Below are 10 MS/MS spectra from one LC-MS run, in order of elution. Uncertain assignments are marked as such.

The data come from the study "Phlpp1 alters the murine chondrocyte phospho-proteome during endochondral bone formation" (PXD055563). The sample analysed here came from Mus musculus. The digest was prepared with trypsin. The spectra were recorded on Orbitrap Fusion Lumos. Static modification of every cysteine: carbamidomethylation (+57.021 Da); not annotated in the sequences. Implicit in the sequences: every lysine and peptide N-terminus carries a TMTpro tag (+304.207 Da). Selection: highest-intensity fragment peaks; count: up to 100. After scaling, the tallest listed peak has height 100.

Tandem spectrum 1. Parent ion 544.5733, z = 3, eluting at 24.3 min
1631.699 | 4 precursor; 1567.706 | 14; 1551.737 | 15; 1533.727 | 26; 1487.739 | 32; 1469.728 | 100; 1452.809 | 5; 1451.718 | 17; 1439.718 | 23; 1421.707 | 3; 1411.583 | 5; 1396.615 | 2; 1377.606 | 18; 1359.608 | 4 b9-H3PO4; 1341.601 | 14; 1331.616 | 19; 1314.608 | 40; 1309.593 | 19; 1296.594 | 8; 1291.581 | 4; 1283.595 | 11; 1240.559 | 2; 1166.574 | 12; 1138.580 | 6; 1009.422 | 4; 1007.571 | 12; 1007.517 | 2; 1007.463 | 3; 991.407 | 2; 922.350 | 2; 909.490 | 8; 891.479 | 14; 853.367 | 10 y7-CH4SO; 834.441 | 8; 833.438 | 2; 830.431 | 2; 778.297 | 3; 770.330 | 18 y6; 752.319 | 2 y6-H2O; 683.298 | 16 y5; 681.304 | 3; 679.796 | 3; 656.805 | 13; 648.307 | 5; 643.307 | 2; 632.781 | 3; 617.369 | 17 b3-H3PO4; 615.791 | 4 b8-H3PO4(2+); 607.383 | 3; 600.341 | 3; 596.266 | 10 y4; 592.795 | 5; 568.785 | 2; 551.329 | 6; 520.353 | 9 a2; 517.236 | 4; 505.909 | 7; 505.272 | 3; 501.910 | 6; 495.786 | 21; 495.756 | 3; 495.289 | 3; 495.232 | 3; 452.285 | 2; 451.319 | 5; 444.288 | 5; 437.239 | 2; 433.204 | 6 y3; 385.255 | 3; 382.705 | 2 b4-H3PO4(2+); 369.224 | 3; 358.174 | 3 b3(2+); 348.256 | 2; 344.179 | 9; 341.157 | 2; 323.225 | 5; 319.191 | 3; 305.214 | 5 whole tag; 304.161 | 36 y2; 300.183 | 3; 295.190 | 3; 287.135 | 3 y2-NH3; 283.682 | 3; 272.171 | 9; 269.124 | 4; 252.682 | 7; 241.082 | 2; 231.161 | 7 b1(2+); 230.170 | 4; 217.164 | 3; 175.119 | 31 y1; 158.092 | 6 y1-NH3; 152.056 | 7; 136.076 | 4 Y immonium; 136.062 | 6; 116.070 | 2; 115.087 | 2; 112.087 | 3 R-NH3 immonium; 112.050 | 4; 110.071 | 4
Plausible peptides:
#1 RSS(+79.97)M(+15.99)SSYEER (tentative)
#2 RS(+79.97)SM(+15.99)SSYEER (tentative)
Positional isomers that this scan does not fully resolve.
Observed mass: 1630.698 Da

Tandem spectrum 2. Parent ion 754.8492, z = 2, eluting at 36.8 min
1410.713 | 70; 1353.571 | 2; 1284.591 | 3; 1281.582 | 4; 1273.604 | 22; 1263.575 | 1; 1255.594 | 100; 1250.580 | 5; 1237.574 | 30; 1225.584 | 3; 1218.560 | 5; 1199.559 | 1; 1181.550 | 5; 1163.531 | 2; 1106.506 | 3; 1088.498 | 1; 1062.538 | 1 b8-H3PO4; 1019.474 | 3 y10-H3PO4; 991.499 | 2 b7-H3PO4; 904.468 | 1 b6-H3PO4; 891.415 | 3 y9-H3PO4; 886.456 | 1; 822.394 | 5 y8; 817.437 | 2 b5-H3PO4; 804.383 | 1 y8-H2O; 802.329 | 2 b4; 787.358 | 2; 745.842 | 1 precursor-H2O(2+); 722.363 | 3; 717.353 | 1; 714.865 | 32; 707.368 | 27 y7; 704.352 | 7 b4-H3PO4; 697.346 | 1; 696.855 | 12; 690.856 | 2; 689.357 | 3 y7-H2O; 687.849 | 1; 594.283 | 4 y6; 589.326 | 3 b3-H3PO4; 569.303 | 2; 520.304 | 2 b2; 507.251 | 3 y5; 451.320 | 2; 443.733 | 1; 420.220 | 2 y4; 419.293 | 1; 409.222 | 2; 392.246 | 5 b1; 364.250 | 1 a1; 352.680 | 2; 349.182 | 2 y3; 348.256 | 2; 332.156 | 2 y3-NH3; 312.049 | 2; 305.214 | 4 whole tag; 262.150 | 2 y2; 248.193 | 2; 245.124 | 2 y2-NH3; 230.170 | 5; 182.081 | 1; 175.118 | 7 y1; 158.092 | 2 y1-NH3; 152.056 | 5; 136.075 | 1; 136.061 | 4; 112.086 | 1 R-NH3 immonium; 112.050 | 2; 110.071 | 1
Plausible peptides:
#1 SQS(+79.97)DLSSASSR (firm)
Matched intensity: 23% | Bond coverage: 10 of 10 | Observed mass: 1507.684 Da

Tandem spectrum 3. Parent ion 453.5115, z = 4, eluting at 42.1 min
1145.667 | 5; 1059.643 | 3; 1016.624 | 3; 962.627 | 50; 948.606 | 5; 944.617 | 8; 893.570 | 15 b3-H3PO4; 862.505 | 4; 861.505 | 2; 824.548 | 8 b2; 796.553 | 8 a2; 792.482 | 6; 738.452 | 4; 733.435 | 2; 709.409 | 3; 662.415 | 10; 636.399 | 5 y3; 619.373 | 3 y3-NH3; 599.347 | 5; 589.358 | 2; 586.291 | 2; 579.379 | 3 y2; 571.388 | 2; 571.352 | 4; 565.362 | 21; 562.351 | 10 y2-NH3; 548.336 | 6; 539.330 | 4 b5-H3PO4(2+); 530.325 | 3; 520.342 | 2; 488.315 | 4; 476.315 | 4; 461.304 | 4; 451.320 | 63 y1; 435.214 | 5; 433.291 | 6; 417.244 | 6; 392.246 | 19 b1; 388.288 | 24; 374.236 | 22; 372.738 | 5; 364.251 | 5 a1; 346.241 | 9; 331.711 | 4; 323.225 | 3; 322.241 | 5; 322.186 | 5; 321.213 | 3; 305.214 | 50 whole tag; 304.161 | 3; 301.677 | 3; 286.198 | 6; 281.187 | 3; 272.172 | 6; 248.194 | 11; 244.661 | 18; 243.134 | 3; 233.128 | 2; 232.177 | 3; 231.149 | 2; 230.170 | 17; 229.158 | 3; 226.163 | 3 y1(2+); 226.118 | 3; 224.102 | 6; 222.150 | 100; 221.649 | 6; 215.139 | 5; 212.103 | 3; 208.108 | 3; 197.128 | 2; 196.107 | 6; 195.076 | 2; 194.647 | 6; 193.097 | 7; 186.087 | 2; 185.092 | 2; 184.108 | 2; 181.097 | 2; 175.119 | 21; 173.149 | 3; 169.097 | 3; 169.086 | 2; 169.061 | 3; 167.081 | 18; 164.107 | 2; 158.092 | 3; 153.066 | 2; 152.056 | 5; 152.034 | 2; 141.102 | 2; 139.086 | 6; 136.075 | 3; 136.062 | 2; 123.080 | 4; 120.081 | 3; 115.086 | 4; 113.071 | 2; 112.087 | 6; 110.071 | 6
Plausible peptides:
#1 SKS(+79.97)PSGQK (good)
Matched intensity: 24% | Bond coverage: 5 of 7 | Observed mass: 1810.017 Da

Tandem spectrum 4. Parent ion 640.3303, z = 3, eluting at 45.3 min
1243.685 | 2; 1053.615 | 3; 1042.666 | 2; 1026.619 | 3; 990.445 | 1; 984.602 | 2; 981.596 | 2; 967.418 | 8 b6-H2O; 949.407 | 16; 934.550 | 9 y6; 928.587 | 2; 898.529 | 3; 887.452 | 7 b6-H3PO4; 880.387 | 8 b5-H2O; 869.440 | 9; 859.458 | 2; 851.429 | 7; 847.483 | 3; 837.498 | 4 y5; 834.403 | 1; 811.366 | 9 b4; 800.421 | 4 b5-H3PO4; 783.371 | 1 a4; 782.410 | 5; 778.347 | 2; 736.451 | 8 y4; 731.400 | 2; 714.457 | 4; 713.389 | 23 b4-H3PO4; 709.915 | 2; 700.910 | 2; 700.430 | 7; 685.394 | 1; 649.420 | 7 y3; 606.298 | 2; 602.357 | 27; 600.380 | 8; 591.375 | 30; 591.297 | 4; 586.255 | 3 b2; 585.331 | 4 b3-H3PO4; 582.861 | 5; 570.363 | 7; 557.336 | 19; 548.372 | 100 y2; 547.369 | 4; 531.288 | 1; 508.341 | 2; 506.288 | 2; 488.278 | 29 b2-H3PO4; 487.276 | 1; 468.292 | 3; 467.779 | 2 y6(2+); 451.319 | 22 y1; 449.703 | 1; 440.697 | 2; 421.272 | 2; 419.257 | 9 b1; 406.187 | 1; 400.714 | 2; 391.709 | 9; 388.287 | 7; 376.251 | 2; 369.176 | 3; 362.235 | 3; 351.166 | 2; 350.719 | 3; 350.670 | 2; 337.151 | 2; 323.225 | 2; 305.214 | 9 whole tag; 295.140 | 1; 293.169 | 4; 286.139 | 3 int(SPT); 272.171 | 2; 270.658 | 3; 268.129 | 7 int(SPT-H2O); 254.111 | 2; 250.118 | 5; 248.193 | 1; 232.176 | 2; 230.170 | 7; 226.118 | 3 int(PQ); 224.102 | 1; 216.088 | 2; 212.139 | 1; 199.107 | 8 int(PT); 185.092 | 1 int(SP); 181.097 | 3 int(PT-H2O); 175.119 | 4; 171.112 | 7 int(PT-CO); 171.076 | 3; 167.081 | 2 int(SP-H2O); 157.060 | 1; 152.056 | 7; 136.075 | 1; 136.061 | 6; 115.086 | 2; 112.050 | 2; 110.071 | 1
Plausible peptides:
#1 NS(+79.97)PQSSPTSTPK (firm)
Matched intensity: 50% | Bond coverage: 9 of 11 | Observed mass: 1917.969 Da

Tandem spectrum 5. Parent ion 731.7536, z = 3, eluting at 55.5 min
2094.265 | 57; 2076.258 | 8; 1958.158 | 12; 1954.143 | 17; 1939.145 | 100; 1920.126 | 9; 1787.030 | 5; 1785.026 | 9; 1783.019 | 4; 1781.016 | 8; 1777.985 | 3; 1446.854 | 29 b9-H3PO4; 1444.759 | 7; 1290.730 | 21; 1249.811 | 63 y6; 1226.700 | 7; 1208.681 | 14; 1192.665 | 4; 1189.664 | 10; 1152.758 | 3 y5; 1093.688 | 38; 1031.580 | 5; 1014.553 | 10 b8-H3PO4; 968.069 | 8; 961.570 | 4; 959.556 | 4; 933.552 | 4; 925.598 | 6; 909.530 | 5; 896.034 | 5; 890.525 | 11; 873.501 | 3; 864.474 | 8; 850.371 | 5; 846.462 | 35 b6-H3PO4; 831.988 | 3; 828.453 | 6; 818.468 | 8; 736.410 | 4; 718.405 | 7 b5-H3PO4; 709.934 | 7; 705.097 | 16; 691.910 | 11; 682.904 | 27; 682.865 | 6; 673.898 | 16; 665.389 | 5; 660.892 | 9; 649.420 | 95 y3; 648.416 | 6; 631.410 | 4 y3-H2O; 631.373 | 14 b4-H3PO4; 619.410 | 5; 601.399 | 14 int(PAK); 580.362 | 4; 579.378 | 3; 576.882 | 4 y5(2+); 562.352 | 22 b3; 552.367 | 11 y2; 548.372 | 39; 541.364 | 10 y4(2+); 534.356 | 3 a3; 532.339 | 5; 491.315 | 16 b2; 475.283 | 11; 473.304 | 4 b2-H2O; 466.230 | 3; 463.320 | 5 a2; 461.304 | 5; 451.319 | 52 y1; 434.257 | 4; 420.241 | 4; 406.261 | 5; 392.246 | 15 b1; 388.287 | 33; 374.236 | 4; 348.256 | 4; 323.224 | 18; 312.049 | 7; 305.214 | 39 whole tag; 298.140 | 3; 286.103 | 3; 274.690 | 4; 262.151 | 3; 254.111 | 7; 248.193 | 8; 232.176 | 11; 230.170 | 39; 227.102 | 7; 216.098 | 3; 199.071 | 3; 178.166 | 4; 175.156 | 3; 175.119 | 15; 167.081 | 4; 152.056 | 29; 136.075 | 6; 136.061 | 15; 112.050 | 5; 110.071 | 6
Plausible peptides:
#1 SVAS(+79.97)SQPAKPTK (fair)
#2 SVASS(+79.97)QPAKPTK (speculative)
Positional isomers that this scan does not fully resolve.
Observed mass: 2192.239 Da

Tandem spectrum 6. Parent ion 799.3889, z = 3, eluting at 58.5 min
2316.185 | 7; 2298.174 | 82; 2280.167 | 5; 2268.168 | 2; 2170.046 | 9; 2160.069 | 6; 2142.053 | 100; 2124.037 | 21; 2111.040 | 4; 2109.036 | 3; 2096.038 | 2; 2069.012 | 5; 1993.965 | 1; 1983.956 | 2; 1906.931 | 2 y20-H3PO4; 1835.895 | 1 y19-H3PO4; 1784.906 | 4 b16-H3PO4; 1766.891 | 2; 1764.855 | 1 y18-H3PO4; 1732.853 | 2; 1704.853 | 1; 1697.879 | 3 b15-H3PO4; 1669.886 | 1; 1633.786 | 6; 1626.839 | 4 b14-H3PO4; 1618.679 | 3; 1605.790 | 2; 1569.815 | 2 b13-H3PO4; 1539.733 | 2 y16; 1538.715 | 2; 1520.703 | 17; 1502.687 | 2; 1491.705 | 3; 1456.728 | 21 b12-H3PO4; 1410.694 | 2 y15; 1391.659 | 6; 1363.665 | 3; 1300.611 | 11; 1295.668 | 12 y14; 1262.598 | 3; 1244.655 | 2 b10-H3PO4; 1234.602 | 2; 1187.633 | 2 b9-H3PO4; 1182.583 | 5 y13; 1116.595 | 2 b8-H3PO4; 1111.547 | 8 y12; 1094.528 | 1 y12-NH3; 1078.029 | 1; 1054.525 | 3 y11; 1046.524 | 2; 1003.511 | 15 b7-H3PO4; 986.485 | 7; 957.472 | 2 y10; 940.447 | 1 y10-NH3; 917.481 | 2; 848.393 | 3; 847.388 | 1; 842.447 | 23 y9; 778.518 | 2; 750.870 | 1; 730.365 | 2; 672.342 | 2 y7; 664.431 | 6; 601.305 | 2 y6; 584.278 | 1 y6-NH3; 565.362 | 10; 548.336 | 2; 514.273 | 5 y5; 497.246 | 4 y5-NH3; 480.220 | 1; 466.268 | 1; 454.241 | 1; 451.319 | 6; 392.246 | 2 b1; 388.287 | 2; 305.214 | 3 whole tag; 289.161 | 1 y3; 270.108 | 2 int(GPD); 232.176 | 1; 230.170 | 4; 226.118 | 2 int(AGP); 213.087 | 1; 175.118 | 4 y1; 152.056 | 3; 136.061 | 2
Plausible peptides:
#1 SAAS(+79.97)REDLAGPDIGASPQGGR (good)
#2 S(+79.97)AASREDLAGPDIGASPQGGR (speculative)
Positional isomers that this scan does not fully resolve.
Matched intensity: 28% | Bond coverage: 14 of 20 | Observed mass: 2395.145 Da

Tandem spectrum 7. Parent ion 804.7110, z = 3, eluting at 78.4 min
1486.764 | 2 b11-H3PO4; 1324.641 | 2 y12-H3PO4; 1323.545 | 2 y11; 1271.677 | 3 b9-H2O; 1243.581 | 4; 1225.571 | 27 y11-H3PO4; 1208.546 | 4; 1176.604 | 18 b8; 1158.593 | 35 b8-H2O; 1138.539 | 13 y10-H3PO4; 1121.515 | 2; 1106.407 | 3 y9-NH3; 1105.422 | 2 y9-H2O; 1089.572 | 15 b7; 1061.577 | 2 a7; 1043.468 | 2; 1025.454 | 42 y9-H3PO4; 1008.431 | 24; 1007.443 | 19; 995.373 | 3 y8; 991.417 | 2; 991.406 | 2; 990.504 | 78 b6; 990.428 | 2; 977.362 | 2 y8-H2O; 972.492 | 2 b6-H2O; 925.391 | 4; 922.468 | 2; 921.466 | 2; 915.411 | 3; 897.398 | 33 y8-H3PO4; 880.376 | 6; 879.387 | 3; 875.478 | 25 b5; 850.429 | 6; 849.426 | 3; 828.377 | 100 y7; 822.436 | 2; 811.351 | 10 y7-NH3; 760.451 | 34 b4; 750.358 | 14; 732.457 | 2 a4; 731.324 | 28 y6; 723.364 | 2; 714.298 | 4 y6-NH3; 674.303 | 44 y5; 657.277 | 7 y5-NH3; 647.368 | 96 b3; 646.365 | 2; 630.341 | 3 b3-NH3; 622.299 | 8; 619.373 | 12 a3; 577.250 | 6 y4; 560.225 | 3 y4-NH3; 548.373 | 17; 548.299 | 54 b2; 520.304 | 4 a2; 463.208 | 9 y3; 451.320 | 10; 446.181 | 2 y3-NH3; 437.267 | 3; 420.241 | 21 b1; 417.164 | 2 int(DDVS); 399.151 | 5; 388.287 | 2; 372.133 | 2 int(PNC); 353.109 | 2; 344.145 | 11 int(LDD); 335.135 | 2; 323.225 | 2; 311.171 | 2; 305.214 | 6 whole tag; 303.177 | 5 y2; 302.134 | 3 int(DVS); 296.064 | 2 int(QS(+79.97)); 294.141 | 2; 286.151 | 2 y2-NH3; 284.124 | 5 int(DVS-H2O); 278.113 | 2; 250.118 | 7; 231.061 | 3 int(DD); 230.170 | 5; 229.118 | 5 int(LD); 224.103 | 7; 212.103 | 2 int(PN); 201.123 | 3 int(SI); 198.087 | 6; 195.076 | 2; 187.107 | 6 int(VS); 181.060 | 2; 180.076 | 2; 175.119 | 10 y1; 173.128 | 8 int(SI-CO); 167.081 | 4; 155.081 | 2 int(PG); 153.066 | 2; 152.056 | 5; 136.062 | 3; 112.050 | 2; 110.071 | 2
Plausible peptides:
#1 DQVLDDVSIQS(+79.97)PGPNCQR (firm)
Matched intensity: 79% | Bond coverage: 16 of 17 | Observed mass: 2411.111 Da

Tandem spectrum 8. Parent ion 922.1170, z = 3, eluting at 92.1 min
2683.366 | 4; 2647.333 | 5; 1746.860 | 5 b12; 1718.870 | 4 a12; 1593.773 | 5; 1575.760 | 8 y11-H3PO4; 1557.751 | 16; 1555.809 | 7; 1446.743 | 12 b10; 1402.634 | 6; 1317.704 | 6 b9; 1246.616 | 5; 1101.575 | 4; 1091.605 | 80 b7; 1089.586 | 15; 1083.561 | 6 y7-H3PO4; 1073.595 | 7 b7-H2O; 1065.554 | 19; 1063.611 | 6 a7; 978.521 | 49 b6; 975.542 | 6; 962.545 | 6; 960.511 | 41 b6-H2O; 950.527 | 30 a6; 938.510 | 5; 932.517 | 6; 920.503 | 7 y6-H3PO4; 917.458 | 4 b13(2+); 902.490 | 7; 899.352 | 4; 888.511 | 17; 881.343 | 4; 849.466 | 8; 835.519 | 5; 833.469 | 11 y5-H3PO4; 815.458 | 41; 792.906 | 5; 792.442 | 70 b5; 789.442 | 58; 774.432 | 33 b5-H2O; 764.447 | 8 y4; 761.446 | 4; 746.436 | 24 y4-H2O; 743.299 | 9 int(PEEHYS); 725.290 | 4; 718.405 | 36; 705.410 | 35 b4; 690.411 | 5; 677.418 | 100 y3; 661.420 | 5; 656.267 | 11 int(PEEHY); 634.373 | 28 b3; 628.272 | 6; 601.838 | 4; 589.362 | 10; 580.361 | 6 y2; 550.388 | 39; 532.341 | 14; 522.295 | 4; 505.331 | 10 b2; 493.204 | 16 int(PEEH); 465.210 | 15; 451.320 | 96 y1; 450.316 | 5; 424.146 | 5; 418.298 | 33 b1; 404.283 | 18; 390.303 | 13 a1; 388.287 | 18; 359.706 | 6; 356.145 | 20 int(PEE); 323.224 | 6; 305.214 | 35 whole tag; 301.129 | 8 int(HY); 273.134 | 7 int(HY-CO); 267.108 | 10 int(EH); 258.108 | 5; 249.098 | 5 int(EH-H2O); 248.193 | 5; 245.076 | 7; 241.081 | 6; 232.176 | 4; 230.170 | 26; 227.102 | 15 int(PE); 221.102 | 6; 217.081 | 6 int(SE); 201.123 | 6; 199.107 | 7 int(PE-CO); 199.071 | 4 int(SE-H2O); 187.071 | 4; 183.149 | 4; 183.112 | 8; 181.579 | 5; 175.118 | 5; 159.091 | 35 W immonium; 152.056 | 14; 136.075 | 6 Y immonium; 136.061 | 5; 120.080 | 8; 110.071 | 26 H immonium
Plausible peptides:
#1 ISEASWLPEEHYSS(+79.97)SPEK (fair)
#2 ISEASWLPEEHYSSS(+79.97)PEK (speculative)
#3 ISEASWLPEEHYS(+79.97)SSPEK (speculative)
Positional isomers that this scan does not fully resolve.
Observed mass: 2763.329 Da

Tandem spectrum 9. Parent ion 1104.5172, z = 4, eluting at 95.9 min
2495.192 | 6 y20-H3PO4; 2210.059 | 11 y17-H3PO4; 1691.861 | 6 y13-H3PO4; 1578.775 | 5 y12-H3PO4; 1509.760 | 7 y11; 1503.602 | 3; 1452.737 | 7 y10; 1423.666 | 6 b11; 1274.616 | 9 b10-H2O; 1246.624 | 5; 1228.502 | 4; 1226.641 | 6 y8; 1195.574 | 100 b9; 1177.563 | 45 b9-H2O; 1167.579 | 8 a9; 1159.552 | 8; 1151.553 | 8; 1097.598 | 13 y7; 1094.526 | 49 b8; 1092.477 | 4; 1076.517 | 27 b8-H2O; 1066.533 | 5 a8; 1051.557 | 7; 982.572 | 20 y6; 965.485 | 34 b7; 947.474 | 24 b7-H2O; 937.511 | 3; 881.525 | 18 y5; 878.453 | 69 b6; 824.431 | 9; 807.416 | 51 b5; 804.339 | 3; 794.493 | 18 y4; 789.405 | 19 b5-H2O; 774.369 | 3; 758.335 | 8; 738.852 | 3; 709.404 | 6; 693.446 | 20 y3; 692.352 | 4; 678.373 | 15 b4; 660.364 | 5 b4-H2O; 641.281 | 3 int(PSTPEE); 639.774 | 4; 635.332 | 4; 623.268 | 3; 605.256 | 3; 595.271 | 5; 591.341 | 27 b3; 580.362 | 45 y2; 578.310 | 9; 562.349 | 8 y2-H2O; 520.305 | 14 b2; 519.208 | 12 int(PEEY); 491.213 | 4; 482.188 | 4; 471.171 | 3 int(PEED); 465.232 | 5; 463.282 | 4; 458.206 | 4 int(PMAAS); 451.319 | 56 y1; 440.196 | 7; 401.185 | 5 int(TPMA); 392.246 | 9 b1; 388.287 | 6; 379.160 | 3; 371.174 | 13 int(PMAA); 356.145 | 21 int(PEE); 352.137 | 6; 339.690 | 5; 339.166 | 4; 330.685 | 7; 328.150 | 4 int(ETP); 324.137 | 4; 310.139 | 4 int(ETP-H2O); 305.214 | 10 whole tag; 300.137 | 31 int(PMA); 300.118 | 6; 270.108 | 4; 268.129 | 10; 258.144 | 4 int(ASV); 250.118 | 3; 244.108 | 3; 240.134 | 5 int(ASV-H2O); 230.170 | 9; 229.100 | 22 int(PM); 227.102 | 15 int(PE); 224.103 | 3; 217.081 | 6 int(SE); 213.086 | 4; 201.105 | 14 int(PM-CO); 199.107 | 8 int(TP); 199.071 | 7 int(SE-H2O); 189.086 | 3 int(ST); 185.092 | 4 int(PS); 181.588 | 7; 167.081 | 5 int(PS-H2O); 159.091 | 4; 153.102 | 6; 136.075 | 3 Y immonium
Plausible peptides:
#1 SQASEASETPMAASVAPSTPEEYLS(+79.97)GPEEDTSTLEK (good)
Matched intensity: 81% | Bond coverage: 20 of 35 | Observed mass: 4414.040 Da

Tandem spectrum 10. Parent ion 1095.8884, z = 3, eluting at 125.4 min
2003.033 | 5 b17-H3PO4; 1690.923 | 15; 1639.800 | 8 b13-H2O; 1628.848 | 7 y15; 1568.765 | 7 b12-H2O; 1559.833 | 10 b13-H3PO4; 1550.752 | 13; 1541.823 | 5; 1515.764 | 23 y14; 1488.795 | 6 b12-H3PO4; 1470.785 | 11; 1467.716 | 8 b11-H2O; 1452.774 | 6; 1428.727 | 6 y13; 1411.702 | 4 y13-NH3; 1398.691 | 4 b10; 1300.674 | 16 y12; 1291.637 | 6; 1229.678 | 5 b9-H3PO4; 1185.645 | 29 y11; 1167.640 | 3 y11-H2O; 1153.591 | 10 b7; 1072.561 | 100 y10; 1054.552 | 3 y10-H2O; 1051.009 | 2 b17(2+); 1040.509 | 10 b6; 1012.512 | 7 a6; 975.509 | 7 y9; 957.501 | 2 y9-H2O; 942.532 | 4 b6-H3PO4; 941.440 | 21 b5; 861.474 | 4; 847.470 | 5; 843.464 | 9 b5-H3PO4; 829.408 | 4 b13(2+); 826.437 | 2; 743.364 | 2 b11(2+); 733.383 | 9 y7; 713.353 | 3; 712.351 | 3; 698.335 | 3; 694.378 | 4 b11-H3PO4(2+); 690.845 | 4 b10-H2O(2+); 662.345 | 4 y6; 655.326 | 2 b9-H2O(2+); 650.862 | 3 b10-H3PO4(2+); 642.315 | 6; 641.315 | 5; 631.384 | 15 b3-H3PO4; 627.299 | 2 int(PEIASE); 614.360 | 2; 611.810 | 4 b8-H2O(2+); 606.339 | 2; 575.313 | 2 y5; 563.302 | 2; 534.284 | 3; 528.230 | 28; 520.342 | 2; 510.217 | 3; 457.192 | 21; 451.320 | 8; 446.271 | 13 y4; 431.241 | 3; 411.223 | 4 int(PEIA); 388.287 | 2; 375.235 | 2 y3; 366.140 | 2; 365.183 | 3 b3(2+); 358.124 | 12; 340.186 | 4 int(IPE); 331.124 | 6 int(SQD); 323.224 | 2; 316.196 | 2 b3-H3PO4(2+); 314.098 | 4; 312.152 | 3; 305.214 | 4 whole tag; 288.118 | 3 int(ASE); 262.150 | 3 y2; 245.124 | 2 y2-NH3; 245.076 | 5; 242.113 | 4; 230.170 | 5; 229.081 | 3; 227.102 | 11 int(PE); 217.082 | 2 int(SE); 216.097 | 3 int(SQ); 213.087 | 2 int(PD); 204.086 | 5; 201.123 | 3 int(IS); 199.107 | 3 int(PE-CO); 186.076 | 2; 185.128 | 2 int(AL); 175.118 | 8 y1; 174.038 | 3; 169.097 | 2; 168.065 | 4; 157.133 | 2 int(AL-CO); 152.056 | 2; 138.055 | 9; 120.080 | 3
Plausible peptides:
#1 TRS(+79.97)PDVISSASTALSQDIPEIASEALSR (good)
Matched intensity: 66% | Bond coverage: 20 of 27 | Observed mass: 3284.643 Da